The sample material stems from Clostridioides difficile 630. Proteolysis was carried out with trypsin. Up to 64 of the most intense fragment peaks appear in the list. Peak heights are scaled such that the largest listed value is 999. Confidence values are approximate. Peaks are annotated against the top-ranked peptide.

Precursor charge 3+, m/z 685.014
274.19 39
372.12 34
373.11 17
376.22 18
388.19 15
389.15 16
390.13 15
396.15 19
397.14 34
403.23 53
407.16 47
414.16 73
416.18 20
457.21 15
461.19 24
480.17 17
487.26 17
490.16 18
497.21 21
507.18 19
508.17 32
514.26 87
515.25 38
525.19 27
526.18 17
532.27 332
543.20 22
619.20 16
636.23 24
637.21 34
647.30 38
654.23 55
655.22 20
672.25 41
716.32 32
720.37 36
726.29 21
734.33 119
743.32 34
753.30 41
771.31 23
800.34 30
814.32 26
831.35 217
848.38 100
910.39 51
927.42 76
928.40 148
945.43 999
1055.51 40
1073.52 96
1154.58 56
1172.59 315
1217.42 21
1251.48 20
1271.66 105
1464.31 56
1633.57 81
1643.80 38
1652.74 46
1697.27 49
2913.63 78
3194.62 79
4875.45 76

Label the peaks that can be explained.
274.19 -> y2, 376.22 -> int LVY, 389.15 -> b3-H2O, 390.13 -> b3-NH3, 403.23 -> y3, 407.16 -> b3, 414.16 -> int PNSD, 416.18 -> y7-NH3^2, 514.26 -> y4-H2O, 532.27 -> y4, 543.20 -> int PNSDE, 647.30 -> y5, 672.25 -> int PNSDEE, 716.32 -> y6-H2O, 734.33 -> y6, 831.35 -> y7-NH3, 848.38 -> y7, 927.42 -> y8-H2O, 928.40 -> y8-NH3, 945.43 -> y8, 1055.51 -> y9-H2O, 1073.52 -> y9, 1154.58 -> y10-H2O, 1172.59 -> y10, 1271.66 -> y11

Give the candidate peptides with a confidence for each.
- NYELVYVVKPNSDEEVR (99%)

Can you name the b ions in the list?
b3.

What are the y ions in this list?
y2, y3, y4, y5, y6, y7, y8, y9, y10 and y11.